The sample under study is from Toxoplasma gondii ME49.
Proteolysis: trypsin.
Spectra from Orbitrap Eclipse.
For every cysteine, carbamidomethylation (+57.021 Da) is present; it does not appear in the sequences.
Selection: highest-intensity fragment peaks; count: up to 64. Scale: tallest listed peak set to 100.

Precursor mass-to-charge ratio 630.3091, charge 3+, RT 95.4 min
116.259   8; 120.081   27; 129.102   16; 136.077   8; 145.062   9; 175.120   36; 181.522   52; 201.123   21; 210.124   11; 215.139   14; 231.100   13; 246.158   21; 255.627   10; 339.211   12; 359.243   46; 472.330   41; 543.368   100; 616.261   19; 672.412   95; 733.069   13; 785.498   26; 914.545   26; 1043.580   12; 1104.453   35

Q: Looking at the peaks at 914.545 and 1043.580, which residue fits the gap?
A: Measured gap 129.035 versus residue mass 129.043: a match to glutamate (E).

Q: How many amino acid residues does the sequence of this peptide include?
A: 18 amino acid residues.

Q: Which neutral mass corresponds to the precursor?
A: It comes to 1887.905 Da, via (m/z − 1.00728) × 3.

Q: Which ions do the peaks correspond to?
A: 175.120 [y1], 246.158 [y2], 359.243 [y3], 472.330 [y4], 543.368 [y5], 672.412 [y6], 785.498 [y7], 914.545 [y8], 1043.580 [y9], 145.062 [b2], 616.261 [b7], 1104.453 [b11], 201.123 [VT internal], 231.100 [TE internal]

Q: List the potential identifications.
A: SGAGEDVTEEELEAILAR
Estimated confidence: secure
Next best: none close

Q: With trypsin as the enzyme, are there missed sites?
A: No site was missed.

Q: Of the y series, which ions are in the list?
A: y1, y2, y3, y4, y5, y6, y7, y8 and y9.

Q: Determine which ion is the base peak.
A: What appears at m/z 543.368 is y5, namely the last 5 residues (AILAR), charge 1+.